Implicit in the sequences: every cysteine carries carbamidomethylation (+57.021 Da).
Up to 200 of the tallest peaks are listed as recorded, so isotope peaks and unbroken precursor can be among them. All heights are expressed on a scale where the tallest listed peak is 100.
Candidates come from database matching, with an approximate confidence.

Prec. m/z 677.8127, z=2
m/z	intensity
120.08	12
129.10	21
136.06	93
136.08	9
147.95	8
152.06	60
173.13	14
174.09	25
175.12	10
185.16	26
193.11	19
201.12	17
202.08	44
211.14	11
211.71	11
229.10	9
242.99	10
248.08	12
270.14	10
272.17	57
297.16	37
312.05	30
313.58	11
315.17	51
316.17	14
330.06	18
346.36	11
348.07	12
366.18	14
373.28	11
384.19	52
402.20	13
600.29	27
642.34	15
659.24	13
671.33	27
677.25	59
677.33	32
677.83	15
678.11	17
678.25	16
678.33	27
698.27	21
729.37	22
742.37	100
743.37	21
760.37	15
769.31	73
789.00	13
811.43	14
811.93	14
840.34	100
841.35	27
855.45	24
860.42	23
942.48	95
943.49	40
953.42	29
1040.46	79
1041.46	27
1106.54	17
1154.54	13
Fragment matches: 175.12 [y1 +R], 272.17 [y2 +P], 698.27 [y5 +MQS[Phospho]], 769.31 [y6 +A], 840.34 [y7 +A], 953.42 [y8 +I], 1040.46 [y9 +S], 202.08 [b2 +NS], 315.17 [b3 +I], 402.20 [b4 +S], 600.29 [y5-98], 671.33 [y6-98], 742.37 [y7-98], 855.45 [y8-98], 942.48 [y9-98], 297.16 [b3-18], 384.19 [b4-18], 174.09 [a2], 173.13 [int. SI-28], 201.12 [int. SI], 316.17 [b3 isotope], 743.37 [y7-98 isotope], 841.35 [y7 isotope], 943.49 [y9-98 isotope], 1041.46 [y9 isotope]
Best candidate: NSISIAAMQS[Phospho]PR - 99%
Modifications: phosphorylation on S10; Monoisotopic mass: 1353.6112 Da; Explained intensity: 58%; Order taken from the database: N1-S2, M8-S10

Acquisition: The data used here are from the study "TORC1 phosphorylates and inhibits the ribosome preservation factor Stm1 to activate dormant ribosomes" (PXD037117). Organisms in this study: Saccharomyces cerevisiae and Homo sapiens. Mass spectrometer used: Orbitrap Fusion Lumos.